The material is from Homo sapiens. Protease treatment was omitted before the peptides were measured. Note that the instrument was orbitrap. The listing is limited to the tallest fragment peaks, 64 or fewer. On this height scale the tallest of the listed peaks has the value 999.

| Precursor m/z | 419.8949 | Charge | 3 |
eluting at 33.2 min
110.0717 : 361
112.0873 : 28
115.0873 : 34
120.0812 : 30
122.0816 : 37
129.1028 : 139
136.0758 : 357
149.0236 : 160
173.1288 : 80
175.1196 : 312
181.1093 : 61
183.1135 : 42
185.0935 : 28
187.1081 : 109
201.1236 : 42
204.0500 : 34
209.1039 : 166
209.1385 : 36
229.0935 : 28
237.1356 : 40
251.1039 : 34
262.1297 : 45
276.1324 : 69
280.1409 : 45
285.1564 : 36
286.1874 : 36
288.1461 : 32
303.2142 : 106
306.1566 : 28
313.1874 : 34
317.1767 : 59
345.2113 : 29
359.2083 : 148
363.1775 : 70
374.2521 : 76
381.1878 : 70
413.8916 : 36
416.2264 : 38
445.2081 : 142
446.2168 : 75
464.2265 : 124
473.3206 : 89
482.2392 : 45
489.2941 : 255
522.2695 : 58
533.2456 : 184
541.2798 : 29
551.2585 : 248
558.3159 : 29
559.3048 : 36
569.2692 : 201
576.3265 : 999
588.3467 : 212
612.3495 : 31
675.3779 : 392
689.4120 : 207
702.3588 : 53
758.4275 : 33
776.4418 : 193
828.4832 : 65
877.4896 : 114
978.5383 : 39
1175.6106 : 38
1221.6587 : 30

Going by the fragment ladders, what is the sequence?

Charge 3+ and m/z 419.8949 put the neutral mass of the precursor at 1256.663 Da.

y series, reading in from the C-terminus, initial value water plus a proton (19.018):
y1 175.1196: +156.1018 = R
y2 303.2142: +128.0946 = K
y3 489.2941: +186.0799 = W
y4 576.3265: +87.0324 = S
y5 689.4120: +113.0855 = L/I
y6 776.4418: +87.0298 = S
y7 877.4896: +101.0478 = T
y8 978.5383: +101.0487 = T
Between the last y ion and the whole peptide (MH+): 279.13 = an unassigned stretch

From a start of one proton (1.007), the b ions read from the N-terminal end:
b2 209.1039: +208.0966 = a gap that fits A + H (order open)
b3 280.1409: +71.0370 = A
b4 381.1878: +101.0469 = T
b5 482.2392: +101.0514 = T
b6 569.2692: +87.0300 = S

So far the sequence reads [208.0966]ATTSLSWKR, with masses in place of the unread parts. Any L could be I.

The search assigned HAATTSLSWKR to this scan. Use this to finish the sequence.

HA accounts for the 208.0966 gap (calc. 208.096).
Total: 1256.663 Da calculated, 1256.663 Da from the precursor.

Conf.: 99%
Explained peaks:
175.1196 y1
303.2142 y2
489.2941 y3
576.3265 y4
689.4120 y5
345.2113 y5++
776.4418 y6
877.4896 y7
978.5383 y8
209.1039 b2
280.1409 b3
381.1878 b4
482.2392 b5
569.2692 b6
286.1874 y2-NH3
558.3159 y4-H2O
559.3048 y4-NH3
758.4275 y6-H2O
262.1297 b3-H2O
363.1775 b4-H2O
464.2265 b5-H2O
551.2585 b6-H2O
276.1324 b6-H2O++
181.1093 a2
413.8916 prec-H2O+++
173.1288 int(SL-CO)
183.1135 int(SL-H2O)
201.1236 int(SL)
110.0717 imm H
112.0873 imm R-NH3